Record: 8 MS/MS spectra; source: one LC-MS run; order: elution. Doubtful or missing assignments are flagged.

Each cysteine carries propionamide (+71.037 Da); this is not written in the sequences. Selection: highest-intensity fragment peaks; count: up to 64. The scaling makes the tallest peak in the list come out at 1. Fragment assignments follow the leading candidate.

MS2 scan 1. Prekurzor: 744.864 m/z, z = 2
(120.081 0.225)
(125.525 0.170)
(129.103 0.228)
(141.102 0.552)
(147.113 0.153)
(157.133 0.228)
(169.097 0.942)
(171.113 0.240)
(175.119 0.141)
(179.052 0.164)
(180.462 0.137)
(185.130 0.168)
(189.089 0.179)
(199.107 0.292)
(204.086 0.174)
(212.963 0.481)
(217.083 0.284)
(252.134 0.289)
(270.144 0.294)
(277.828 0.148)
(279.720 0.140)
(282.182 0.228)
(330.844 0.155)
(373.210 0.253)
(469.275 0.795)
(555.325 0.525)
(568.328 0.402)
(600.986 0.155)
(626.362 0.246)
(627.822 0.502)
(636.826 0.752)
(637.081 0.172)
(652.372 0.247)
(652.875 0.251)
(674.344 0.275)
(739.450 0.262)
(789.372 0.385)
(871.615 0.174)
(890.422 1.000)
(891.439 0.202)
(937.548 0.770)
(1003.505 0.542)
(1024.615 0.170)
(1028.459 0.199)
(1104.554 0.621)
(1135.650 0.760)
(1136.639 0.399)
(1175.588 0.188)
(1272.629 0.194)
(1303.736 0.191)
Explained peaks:
- 890.42: y7+
- 636.83: y11++
- 1104.55: y9+
- 1003.51: y8+
- 627.82: y11-H2O++
- 789.37: y6+
- 270.14: internal-PAT
- 252.13: internal-PAT-H2O
- 217.08: b2+
- 674.34: y5+
- 1272.63: y11+
- 1175.59: y10+
- 189.09: a2+
- 175.12: y1+
Hits:
- TDPATLTDE(me)EINR: tentative, 45%
- TDPATLTDEE(me)INR: tentative, 45%
- another sequence or form: speculative, 10%
The doubt is over which residue is modified.
Source protein: C-1-tetrahydrofolate synthase, cytoplasmic (MTHFD1, A4FUD0)
Protein's organism: Bos taurus

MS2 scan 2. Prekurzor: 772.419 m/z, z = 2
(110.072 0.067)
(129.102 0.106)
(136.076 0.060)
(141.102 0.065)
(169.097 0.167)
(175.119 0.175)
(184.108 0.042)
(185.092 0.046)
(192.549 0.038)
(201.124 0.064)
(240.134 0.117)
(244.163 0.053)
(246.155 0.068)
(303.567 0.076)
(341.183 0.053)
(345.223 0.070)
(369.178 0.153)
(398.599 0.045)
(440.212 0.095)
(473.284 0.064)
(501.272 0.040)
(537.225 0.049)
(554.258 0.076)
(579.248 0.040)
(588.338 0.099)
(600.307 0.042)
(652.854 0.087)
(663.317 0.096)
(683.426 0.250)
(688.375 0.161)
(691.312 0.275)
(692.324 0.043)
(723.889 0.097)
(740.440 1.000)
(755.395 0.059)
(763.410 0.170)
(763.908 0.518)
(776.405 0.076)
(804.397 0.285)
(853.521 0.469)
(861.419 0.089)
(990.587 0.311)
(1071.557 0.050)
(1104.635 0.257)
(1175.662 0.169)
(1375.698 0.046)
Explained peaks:
- 740.44: y7+
- 763.91: prec-NH3++
- 853.52: y8+
- 990.59: y9+
- 804.40: b8+
- 691.31: b7+
- 1104.64: y10+
- 683.43: y6+
- 175.12: y1+
- 763.41: prec-H2O++
- 1175.66: y11+
- 169.10: b2+
- 688.38: y13++
- 369.18: b4+
- 240.13: b3+
- 588.34: y11++
- 723.89: y14++
- 663.32: a7+
- 440.21: b5+
- 861.42: b9+
- 652.85: y12++
- 554.26: b6+
- 776.41: a8+
- 345.22: y3+
- 246.16: y2+
- 110.07: immonium H
- 141.10: a2+
- 473.28: y4+
- 341.18: a4+
- 1071.56: b11+
- 537.23: b6-NH3+
- 600.31: b12++
Hits:
- PAAEANHLGPLQVAR: firm, 99%

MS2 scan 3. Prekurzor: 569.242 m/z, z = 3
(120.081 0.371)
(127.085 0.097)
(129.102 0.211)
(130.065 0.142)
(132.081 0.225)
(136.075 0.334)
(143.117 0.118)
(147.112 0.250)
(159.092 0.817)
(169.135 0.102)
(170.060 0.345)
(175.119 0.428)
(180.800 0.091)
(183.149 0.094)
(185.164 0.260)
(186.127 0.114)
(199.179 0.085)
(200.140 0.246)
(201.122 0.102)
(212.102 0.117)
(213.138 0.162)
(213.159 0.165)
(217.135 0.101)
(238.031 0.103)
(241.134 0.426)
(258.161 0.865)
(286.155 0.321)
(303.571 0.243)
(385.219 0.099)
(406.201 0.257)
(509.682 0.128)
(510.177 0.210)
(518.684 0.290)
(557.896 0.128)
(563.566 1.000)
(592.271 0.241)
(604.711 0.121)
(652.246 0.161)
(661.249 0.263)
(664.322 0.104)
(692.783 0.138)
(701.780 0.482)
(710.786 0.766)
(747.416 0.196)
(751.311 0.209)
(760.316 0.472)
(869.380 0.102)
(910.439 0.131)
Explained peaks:
- 563.57: prec-NH3+++
- 258.16: a2+
- 159.09: immonium W
- 710.79: y13++
- 701.78: y13-H2O++
- 760.32: y14++
- 175.12: y1+
- 136.08: immonium Y
- 286.16: b2+
- 518.68: y9++
- 661.25: y12++
- 185.16: internal-VI-CO
- 406.20: y4+
- 592.27: y6+
- 510.18: y9-NH3++
- 751.31: y14-H2O++
- 213.16: internal-VI
- 652.25: y12-H2O++
- 509.68: y9-H2O++
- 604.71: y11++
- 869.38: y8+
- 385.22: b3+
Hits:
- WVVIGDENYGEGSSR + a calcium ion in place of two protons (+37.947 Da) (site open): good, 90%
Source protein: Aconitate hydratase, mitochondrial (ACO2, P20004)
Protein's organism: Bos taurus

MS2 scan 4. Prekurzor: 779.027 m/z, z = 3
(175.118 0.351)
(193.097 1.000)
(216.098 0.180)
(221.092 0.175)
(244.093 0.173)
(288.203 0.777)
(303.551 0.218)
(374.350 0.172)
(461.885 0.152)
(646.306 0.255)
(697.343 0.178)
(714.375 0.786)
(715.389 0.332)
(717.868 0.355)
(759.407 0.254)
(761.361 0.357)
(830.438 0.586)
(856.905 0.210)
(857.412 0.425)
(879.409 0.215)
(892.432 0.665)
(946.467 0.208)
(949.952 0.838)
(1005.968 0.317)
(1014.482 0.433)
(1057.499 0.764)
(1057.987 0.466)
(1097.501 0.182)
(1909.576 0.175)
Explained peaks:
- 193.10: a2+
- 949.95: y16++
- 288.20: y2+
- 1057.50: y18++
- 892.43: y15++
- 830.44: y7+
- 857.41: y14++ iso1
- 717.87: y12++
- 175.12: y1+
- 646.31: y5+
- 759.41: y6+
- 856.91: y14++
- 216.10: internal-SQ
- 221.09: b2+
- 244.09: internal-QD
Hits:
- GYSQDAYDGRDYIALNEDLR isolated at M+1: good, 95%

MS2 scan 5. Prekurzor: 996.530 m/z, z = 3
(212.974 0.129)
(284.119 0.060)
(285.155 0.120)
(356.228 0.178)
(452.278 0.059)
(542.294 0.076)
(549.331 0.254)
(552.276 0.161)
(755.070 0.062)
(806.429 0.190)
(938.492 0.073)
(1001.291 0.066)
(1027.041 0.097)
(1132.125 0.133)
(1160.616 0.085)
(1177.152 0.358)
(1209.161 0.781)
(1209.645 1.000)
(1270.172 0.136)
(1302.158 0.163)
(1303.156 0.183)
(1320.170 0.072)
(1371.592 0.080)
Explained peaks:
- 549.33: y10++
- 552.28: b7-H2O+
- 285.16: b4+
- 1027.04: y22++
- 1160.62: y25++
- 452.28: y8++
Hits:
- GGLGVGEPGPLGGGGAGGPQM(ox)GLPPPPPALRPR isolated at M+1: good, 85%
- another sequence or form: speculative, 15%
Source protein: GIPC PDZ domain containing family member 1 (GIPC1, E1BJQ7)
Protein's organism: Bos taurus

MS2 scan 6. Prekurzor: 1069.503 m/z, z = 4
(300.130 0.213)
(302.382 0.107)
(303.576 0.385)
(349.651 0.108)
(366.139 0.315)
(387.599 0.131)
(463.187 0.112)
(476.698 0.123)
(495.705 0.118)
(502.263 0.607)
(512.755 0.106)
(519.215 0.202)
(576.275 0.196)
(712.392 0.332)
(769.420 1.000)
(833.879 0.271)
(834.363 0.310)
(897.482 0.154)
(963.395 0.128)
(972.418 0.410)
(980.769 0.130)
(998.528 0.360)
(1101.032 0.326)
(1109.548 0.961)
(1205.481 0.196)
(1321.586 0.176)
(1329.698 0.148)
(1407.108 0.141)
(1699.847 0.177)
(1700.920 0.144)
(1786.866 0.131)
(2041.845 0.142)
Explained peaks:
- 769.42: y7+
- 1109.55: y20++
- 502.26: y4+
- 998.53: y9+
- 712.39: y6+
- 1101.03: y20-NH3++
- 300.13: internal-NAN
- 1205.48: b11+
- 1699.85: y15+
- 897.48: y8+
- 1786.87: y16+
Hits:
- LISM(ox)NEEEGADYINANYIPGYNSPQEYIATQGPLPETR isolated at M+1: tentative, 45%
- LISM(ox)N(deam)EEEGADYINANYIPGYNSPQEYIATQGPLPETR: speculative, 15%
- another sequence or form: tentative, 40%
The extra dalton could be deamidation or an isotope peak.

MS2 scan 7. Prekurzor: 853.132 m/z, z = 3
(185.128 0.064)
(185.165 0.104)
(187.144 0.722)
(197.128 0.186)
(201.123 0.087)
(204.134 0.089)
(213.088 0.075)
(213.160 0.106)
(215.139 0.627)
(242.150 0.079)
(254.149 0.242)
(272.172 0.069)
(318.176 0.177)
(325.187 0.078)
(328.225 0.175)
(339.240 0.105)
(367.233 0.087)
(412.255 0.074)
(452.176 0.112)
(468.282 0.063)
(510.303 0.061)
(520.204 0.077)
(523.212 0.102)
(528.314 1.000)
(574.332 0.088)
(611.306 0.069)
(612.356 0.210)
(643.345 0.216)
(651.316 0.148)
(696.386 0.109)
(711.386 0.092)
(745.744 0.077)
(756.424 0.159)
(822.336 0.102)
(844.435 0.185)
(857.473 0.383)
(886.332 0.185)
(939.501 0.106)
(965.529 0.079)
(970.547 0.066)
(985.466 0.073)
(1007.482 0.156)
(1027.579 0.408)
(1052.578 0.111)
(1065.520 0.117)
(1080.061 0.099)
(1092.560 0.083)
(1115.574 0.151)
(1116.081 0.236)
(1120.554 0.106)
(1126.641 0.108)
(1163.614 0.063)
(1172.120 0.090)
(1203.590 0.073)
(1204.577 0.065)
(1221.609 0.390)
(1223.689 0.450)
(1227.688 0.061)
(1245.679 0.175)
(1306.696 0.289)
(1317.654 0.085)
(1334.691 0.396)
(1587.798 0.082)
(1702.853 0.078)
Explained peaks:
- 528.31: y5+
- 187.14: a2+
- 215.14: b2+
- 1223.69: y12+
- 1027.58: y10+
- 1334.69: b14+
- 1221.61: b13+
- 857.47: y8+
- 1306.70: a14+
- 254.15: internal-PVG
- 1116.08: y23++ iso1
- 643.35: y6+
- 612.36: y12++
- 197.13: b2-H2O+
- 318.18: y3+
- 328.23: b3+
- 756.42: y7+
- 1115.57: y23++
- 1065.52: b11+
- 1126.64: y11+
- 1080.06: y22++
- 1172.12: y24++
- 204.13: y2+
- 367.23: internal-VGLP
- 201.12: internal-SL
- 1317.65: b14-NH3+
- 325.19: internal-PIN
- 213.09: internal-DP
- 412.26: internal-LIAN
- 1203.59: b13-H2O+
- 970.55: y9+
- 1204.58: b13-NH3+
- 185.13: internal-IA
- 1163.61: y24-NH3++
- 468.28: internal-PVGIT
Hits:
- TLIANDGTSLGVGLPVGITIDPINGK and a sodium ion in place of a proton (+21.982 Da), position not fixed by the fragments: good, 90%
Source protein: Low-density lipoprotein receptor-related protein 2 (LRP2, F1N6H1)
Protein's organism: Bos taurus

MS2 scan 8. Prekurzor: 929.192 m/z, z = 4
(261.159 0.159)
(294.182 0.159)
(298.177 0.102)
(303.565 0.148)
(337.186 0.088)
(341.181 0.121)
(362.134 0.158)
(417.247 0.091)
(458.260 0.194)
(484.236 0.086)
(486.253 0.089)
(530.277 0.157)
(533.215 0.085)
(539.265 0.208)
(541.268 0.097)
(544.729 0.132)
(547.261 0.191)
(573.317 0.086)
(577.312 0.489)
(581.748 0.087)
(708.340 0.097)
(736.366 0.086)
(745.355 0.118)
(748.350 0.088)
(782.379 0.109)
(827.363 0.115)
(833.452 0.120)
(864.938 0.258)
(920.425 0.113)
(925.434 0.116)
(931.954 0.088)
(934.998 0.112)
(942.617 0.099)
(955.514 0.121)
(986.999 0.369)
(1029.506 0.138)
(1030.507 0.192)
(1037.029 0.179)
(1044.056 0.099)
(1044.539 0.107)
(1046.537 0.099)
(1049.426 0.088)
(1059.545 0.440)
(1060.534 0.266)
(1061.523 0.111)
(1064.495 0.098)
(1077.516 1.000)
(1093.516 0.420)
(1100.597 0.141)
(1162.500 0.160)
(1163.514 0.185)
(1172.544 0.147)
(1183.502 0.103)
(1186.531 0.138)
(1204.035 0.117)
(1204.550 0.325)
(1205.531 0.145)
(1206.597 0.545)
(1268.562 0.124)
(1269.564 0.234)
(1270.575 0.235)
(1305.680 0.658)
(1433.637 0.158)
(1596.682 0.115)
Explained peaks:
- 1077.52: y9+
- 1305.68: b12+
- 577.31: y4+
- 1059.55: b10+
- 539.27: y9++
- 294.18: y2+
- 530.28: b10++
- 298.18: internal-PIS
- 417.25: internal-VAFV
- 337.19: b6++
- 484.24: internal-PDTVA
Hits:
- KIGYNPDTVAFVPISGWNGDDM(ox)LEPSANMPWFK isolated at M+1: tentative, 50%
- KIGYNPDTVAFVPISGWNGDDMLEPSANM(ox)PWFK isolated at M+1: speculative, 20%
- KIGYNPDTVAFVPISGWN(deam)GDDM(ox)LEPSANMPWFK: speculative, 5%
- KIGYNPDTVAFVPISGW(ox)NGDDMLEPSANMPWFK isolated at M+1: speculative, 5%
- another sequence or form: speculative, 20%
Source protein: Elongation factor 1-alpha (A0AAA9SJW2)
Protein's organism: Bos taurus

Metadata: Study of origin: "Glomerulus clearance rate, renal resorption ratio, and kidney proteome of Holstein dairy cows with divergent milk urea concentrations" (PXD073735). In terms of species, the sample is from Bos taurus. Experimental condition: strain: German Holstein; material: kidney cortex and medulla; medium: total mixed ration, 15% crude protein. Enzyme used for proteolysis: trypsin. The data come from Q Exactive HF.